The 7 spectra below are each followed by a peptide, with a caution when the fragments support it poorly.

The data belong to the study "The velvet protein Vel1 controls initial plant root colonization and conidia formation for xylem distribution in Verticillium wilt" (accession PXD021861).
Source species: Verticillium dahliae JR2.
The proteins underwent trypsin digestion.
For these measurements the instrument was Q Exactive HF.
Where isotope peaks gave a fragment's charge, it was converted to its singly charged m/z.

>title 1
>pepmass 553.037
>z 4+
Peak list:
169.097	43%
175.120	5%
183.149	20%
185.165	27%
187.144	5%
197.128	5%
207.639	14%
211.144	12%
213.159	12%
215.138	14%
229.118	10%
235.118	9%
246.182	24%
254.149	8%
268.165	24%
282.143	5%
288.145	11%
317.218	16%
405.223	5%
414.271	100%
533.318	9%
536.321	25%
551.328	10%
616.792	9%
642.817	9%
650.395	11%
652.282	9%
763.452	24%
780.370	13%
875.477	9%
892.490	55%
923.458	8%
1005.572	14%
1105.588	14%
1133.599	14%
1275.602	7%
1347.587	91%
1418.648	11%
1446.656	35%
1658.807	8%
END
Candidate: ITTPINWVPGDDVIVHPAVK with a calcium ion in place of two protons (+37.947 Da) (unlocalised) (toss-up)
Explained peaks:
- internal-PA, 169.097
- internal-PI-CO, 183.149
- internal-VI-CO, 185.165
- a2, 187.144
- b2-H2O, 197.128
- y4²⁺, 207.639
- internal-PI, 211.144
- internal-VI, 213.159
- b2, 215.138
- internal-HP, 235.118
- y2, 246.182
- internal-VPG, 254.149
- internal-PAV, 268.165
- y3, 317.218
- internal-VHPA, 405.223
- y4, 414.271
- y5, 551.328
- y12²⁺, 642.817
- y6, 650.395
- b12, 1347.587
- b13, 1446.656
- b15, 1658.807

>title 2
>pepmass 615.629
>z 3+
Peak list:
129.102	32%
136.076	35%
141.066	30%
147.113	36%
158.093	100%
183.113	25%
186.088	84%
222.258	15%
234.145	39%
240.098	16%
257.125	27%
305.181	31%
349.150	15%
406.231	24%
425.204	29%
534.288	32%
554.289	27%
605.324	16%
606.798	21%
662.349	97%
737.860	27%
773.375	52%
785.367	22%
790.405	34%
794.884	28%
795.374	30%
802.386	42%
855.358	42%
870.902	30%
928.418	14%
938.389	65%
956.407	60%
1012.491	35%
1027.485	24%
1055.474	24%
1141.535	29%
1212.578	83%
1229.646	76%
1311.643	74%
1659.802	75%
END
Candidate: NAANYVAETVQGAGATASK with a sodium ion in place of a proton (+21.982 Da) (unlocalised) (very likely)
Explained peaks:
- y1-H2O, 129.102
- imm(Y), 136.076
- y1, 147.113
- a2, 158.093
- b2, 186.088
- y2, 234.145
- b3-NH3, 240.098
- b3, 257.125
- y3, 305.181
- internal-ANY, 349.150
- y4, 406.231
- y6, 534.288
- y7, 605.324
- y13²⁺, 606.798
- y8, 662.349
- y15²⁺, 737.860
- y9-NH3, 773.375
- y9, 790.405
- y16²⁺, 794.884
- b8, 855.358
- a9, 928.418
- b9-H2O, 938.389
- b9, 956.407
- a10, 1027.485
- b10, 1055.474
- y12, 1141.535
- y13, 1212.578
- y14, 1311.643
- y17, 1659.802

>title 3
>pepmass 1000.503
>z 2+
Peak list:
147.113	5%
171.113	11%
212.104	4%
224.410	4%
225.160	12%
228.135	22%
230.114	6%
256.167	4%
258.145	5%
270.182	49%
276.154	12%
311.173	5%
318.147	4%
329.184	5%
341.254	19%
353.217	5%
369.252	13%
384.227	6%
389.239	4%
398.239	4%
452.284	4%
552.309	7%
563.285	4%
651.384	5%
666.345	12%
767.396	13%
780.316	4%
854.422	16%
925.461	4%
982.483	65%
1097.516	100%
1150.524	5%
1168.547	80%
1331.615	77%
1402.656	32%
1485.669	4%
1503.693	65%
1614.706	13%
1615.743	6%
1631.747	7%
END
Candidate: IGVVQTAYAN[+0.9840]GASTNYIEK (near certain)
Explained peaks:
- y1, 147.113
- b2, 171.113
- internal-QT-H2O, 212.104
- internal-VQ, 228.135
- internal-QT, 230.114
- internal-GVV, 256.167
- y2-H2O, 258.145
- b3, 270.182
- y2, 276.154
- internal-VQT-H2O, 311.173
- internal-VQT, 329.184
- a4, 341.254
- b4, 369.252
- internal-GVVQ, 384.227
- y3, 389.239
- y4, 552.309
- b7-H2O, 651.384
- y5, 666.345
- y6, 767.396
- y7, 854.422
- y8, 925.461
- y9, 982.483
- y10, 1097.516
- y11-H2O, 1150.524
- y11, 1168.547
- y12, 1331.615
- y13, 1402.656
- y14-H2O, 1485.669
- y14, 1503.693
- y15-NH3, 1614.706
- y15, 1631.747

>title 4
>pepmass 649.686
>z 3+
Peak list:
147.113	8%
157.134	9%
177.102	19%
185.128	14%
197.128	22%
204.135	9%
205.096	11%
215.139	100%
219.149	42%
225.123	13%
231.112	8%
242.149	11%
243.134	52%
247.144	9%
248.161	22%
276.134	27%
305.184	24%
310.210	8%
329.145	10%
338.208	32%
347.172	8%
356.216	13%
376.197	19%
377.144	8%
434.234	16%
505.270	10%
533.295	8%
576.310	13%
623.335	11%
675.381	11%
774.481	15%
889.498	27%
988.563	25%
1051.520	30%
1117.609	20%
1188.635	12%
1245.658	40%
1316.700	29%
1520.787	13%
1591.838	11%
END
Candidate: ELLAGFAGAEVDKLVE[+57.0215]TK (toss-up) / ELLAGFAGAEVDKLVETK[+57.0215] (long shot) / ELLAGFAGAEVDK[+57.0215]LVETK (long shot)
Same sequence; the site is what is uncertain.
Explained peaks (first sequence):
- y1, 147.113
- internal-LA-CO, 157.134
- internal-GF-CO, 177.102
- internal-LA, 185.128
- internal-GF, 205.096
- a2, 215.139
- b2-H2O, 225.123
- internal-LAG, 242.149
- b2, 243.134
- y2, 248.161
- internal-AGF, 276.134
- internal-AGAE, 329.145
- b3-H2O, 338.208
- internal-AGFA, 347.172
- b3, 356.216
- y4, 533.295
- y11²⁺, 623.335
- y6, 774.481
- y7, 889.498
- y8, 988.563
- y9, 1117.609
- y10, 1188.635
- y11, 1245.658
- y12, 1316.700
- y14, 1520.787
- y15, 1591.838

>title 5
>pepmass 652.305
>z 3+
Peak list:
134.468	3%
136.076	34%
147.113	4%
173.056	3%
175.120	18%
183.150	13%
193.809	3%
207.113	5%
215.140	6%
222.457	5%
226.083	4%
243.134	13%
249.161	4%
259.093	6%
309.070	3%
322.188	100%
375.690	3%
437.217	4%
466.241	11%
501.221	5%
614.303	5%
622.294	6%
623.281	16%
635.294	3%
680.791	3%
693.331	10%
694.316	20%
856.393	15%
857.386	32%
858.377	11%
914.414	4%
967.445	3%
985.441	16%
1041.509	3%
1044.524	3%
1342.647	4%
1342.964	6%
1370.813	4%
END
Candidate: IEEELGDQAIYAGEN[+0.9840]FR (near certain)
Explained peaks:
- imm(Y), 136.076
- internal-GD, 173.056
- y1, 175.120
- a2, 215.140
- b2, 243.134
- internal-EE, 259.093
- y2, 322.188
- y3, 437.217
- b4, 501.221
- b5, 614.303
- y5, 623.281
- y6, 694.316
- y7, 857.386
- b8, 914.414
- b9-H2O, 967.445
- b9, 985.441
- y9, 1041.509

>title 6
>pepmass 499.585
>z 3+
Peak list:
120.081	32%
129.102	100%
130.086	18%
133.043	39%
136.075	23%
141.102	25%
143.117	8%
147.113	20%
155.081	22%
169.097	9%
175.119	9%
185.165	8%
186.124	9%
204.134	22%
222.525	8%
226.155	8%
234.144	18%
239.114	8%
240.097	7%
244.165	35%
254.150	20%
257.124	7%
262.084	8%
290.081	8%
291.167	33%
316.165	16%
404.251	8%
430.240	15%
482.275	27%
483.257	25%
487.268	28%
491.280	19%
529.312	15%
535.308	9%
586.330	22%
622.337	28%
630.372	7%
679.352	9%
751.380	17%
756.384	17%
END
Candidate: [+57.0215]-KFPGVC[+57.0215]ESTSLSK (likely) / K[+57.0215]FPGVC[+57.0215]ESTSLSK (long shot)
Same sequence; the site is what is uncertain.
Explained peaks (first sequence):
- imm(F), 120.081
- y1-H2O, 129.102
- y1-NH3, 130.086
- imm(C(cam)), 133.043
- y1, 147.113
- b1, 186.124
- y2, 234.144
- internal-PGV, 254.150
- b2-NH3, 316.165
- b3, 430.240
- b4, 487.268
- y5, 535.308
- b5, 586.330
- y6, 622.337
- y7, 751.380

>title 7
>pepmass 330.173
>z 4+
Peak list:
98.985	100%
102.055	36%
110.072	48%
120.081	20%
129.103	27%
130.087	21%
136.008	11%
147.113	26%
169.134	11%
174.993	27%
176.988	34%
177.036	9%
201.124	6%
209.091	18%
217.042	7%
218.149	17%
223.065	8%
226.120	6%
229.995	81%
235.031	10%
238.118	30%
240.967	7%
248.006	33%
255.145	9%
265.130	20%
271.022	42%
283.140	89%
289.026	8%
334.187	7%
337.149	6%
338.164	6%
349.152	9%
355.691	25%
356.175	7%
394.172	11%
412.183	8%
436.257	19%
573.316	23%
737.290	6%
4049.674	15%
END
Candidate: KN[-17.0265]GEPVHHAFAK (likely)
Explained peaks:
- imm(E), 102.055
- imm(H), 110.072
- imm(F), 120.081
- y1-H2O, 129.103
- y1-NH3, 130.087
- y1, 147.113
- y2-NH3, 201.124
- b2-NH3, 209.091
- y2, 218.149
- b2, 226.120
- a3, 255.145
- b3-H2O, 265.130
- b3, 283.140
- internal-PVH, 334.187
- y6²⁺, 355.691
- internal-HAF, 356.175
- b4-H2O, 394.172
- b4, 412.183
- y4, 436.257
- y5, 573.316